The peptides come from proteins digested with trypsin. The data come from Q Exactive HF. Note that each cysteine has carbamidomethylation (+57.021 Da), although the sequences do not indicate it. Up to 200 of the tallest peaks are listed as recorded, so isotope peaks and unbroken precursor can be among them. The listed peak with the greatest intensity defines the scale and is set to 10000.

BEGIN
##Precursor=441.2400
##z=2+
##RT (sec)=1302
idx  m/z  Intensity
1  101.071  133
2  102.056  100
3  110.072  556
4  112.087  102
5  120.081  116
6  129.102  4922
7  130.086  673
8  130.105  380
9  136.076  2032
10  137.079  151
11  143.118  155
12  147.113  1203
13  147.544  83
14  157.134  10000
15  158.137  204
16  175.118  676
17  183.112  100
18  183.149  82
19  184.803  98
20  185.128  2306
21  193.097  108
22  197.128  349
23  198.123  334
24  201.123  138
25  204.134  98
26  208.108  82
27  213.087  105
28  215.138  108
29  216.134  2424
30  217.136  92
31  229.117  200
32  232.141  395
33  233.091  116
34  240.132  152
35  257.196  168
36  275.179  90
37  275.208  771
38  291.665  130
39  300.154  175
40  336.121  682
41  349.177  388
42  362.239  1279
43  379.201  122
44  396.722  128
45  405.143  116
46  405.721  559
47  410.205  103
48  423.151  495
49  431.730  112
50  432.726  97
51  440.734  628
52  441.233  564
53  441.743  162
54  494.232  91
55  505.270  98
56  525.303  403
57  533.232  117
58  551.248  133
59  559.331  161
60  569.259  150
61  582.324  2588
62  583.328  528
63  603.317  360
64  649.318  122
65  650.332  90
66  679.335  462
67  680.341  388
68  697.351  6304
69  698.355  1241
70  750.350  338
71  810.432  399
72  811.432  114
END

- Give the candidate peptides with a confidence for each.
  ALDGYSKK (99%)

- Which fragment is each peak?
  147.113 → y(1) +K
275.208 → y(2) +K
362.239 → y(3) +S
525.303 → y(4) +Y
582.324 → y(5) +G
291.665 → y(5)++
697.351 → y(6) +D
349.177 → y(6)++
810.432 → y(7) +L
405.721 → y(7)++
185.128 → b(2) +AL
300.154 → b(3) +D
129.102 → y(1)-H2O
130.086 → y(1)-NH3
257.196 → y(2)-H2O
679.335 → y(6)-H2O
157.134 → a(2)
432.726 → parent-NH3++
198.123 → int SK-H2O
201.123 → int LD-CO
216.134 → int SK
229.117 → int LD
336.121 → int DGY
423.151 → int DGYS
136.076 → imm. Y
130.105 → y(1)-H2O isotope
137.079 → imm. Y isotope
158.137 → a(2) isotope
217.136 → int SK isotope
583.328 → y(5) isotope
680.341 → y(6)-H2O isotope
698.355 → y(6) isotope
811.432 → y(7) isotope